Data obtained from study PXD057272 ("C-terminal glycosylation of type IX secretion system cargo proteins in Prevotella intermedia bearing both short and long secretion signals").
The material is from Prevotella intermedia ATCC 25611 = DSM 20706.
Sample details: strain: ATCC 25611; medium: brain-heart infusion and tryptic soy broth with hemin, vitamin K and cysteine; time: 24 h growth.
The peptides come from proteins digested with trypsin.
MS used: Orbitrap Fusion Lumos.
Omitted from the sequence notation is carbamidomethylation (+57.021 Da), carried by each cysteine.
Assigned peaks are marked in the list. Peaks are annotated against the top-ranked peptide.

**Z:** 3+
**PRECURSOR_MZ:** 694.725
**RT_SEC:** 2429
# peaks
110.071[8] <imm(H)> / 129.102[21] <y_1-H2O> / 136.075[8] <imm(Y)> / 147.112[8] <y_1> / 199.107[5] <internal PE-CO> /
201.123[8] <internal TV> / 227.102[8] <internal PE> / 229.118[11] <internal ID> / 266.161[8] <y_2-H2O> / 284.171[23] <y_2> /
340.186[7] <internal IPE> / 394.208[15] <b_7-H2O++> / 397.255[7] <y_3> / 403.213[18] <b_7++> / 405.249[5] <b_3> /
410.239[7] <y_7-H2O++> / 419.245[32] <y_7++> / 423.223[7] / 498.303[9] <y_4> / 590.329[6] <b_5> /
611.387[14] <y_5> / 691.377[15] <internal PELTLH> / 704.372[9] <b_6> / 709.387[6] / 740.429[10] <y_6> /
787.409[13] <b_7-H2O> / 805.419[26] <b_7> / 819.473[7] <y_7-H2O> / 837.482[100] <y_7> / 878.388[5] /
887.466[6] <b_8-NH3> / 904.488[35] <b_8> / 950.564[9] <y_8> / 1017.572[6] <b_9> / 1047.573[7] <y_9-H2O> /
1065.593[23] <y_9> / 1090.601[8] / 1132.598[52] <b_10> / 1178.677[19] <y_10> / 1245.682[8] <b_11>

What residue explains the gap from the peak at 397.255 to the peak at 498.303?
The difference is 101.048, which corresponds to threonine (T), residue mass 101.048.

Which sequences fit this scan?
KIYGQNTVIDIPELTLHK
Confidence: 0.99

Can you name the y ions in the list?
y1, y2, y3, y4, y5, y6, y7, y8, y9 and y10.

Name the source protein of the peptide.
ATP-binding protein (CTM58_09995, A0A2M8TQ68), residues 10 to 27 (not unique: other genes encoding it, 10).

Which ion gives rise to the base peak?
The peak at m/z 837.482 is y_7: the last 7 residues (PELTLHK), charge 1+.

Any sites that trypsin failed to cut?
Missed sites: 1, after K1.